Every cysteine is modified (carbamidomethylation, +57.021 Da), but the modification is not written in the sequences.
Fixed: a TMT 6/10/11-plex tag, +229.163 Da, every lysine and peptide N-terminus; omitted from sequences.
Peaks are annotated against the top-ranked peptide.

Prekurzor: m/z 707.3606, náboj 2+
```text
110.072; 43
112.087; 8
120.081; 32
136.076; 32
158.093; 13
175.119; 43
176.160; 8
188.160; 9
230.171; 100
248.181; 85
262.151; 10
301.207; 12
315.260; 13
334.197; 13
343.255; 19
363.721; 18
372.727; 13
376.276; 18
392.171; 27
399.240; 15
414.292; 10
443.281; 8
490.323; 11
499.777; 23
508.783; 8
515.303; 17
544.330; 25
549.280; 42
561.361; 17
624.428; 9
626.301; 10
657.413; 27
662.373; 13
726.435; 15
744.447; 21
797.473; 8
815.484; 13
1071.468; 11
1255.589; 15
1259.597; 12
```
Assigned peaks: 175.119 y1 +R | 392.171 y3 +CG | 1071.468 y9 | 343.255 b1 +L | 490.323 b2 +F | 561.361 b3 +A | 158.093 y1-NH3 | 315.260 a1 | 112.087 imm. R-NH3 | 120.081 imm. F | 230.171 whole tag
Best match: LFAFAQDCGR
Match probability: 0.99
Formula: C60[13C]4H97N16[15N]O17S
Calculated mass: 1412.7074 Da
Intensity explained: 35%
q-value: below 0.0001
Order taken from the database: F4-D7, C8-G9

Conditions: This sample is of Synechococcus elongatus PCC 7942 = FACHB-805 origin. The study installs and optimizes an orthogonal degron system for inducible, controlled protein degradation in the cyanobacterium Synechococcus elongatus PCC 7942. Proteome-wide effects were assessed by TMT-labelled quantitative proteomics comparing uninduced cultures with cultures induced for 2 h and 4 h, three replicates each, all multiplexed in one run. Experimental condition: strain: PCC 7942; method: TMT labelling, nanoLC-MS/MS Q Exactive HF-X, HCD DDA; mixed conditions: uninduced, 2 h induced, 4 h induced degron system (3 replicates each). Enzymatic digestion was performed using trypsin.